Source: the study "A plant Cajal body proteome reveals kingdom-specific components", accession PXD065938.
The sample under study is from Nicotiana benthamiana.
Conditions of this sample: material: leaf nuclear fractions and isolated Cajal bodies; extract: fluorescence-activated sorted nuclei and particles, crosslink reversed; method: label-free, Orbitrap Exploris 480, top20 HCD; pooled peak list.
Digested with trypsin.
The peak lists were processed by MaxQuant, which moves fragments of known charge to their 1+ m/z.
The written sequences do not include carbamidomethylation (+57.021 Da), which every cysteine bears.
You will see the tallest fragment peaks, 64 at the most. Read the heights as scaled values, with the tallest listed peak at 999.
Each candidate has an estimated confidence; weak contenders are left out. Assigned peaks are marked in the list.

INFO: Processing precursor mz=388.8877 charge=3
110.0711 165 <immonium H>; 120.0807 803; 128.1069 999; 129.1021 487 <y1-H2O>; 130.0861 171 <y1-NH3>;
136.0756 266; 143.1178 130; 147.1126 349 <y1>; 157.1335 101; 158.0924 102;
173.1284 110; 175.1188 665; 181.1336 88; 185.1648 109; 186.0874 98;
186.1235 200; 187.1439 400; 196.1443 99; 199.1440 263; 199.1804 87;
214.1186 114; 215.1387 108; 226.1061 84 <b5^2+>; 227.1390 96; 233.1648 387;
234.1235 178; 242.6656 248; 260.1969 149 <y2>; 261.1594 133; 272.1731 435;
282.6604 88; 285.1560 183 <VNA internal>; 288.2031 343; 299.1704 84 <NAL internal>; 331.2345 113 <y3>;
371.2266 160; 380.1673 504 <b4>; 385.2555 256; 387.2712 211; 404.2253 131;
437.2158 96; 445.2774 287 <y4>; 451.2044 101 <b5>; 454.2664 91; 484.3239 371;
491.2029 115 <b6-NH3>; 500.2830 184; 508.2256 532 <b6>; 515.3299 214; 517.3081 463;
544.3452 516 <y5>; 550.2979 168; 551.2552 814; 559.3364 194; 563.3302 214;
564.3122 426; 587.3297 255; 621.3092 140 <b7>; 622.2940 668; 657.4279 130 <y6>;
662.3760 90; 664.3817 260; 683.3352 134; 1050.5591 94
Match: HGANAGLVNALK
Conf.: firm, 99%
Monoisotopic mass: 1163.6411 Da | Error: +0.1 ppm | Intensity explained: 25% | Order taken from the database: H1-N4